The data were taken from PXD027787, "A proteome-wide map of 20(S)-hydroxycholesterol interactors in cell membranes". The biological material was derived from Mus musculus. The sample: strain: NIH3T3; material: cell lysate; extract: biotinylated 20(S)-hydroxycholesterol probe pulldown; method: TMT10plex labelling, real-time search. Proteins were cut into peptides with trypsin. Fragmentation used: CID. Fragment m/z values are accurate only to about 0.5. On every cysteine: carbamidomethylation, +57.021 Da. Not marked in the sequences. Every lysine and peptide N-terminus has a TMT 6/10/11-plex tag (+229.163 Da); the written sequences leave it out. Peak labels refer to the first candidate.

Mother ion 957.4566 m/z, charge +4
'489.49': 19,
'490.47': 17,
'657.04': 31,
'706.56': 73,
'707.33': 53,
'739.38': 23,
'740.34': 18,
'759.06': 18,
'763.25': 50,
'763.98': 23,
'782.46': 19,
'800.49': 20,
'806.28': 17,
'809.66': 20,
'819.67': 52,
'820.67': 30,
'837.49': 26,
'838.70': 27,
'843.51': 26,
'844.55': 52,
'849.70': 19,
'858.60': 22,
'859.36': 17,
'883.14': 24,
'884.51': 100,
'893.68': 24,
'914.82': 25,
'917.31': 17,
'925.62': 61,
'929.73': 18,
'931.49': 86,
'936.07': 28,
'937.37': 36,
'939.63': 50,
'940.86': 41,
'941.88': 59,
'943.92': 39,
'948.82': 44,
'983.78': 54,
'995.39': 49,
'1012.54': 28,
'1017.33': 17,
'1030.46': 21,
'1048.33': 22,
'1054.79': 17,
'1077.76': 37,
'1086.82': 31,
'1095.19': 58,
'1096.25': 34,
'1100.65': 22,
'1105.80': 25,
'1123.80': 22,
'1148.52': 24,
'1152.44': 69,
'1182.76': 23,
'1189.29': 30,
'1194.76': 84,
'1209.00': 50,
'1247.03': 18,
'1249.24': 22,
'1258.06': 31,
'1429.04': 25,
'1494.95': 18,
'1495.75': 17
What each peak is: no assignments
Plausible peptides: unidentified
Observed mass: 3825.797 Da